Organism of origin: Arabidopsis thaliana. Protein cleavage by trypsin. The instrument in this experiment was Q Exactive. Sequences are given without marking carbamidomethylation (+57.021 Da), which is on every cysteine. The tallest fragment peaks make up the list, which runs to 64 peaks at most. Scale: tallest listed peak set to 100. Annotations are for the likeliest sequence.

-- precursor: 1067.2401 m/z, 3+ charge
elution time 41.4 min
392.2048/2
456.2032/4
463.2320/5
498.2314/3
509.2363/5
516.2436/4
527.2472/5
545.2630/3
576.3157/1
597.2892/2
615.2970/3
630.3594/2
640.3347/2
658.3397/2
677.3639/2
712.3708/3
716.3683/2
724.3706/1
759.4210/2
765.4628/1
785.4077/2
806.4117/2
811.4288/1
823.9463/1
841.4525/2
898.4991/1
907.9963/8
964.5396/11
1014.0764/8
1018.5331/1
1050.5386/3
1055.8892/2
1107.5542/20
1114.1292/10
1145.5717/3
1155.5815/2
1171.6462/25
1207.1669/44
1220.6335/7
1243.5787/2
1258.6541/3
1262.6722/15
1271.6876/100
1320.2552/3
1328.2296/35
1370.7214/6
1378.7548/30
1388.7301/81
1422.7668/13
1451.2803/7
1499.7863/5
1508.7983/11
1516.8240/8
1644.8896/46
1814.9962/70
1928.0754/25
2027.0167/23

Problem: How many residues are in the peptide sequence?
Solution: 32 amino acid residues.

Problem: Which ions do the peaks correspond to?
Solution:
463.2320 y4
576.3157 y5
677.3639 y6
806.4117 y7
1050.5386 y9
1107.5542 y10
1220.6335 y11
1388.7301 y13
1516.8240 y14
1644.8896 y16
1814.9962 y18
907.9963 y18(2+)
1928.0754 y19
964.5396 y19(2+)
1014.0764 y20(2+)
1114.1292 y22(2+)
1171.6462 y23(2+)
1207.1669 y24(2+)
1271.6876 y25(2+)
1328.2296 y26(2+)
1378.7548 y27(2+)
545.2630 b6
658.3397 b7
1370.7214 y13-H2O
1499.7863 y14-NH3
1262.6722 y25-H2O(2+)
527.2472 b6-H2O
640.3347 b7-H2O

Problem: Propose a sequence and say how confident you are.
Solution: LADGSTIEADTVVIGIGAKPAIGPFETLAMNK (0.99)

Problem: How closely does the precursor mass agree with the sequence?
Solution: Calc. m/z 1067.2355, error +4.3 ppm.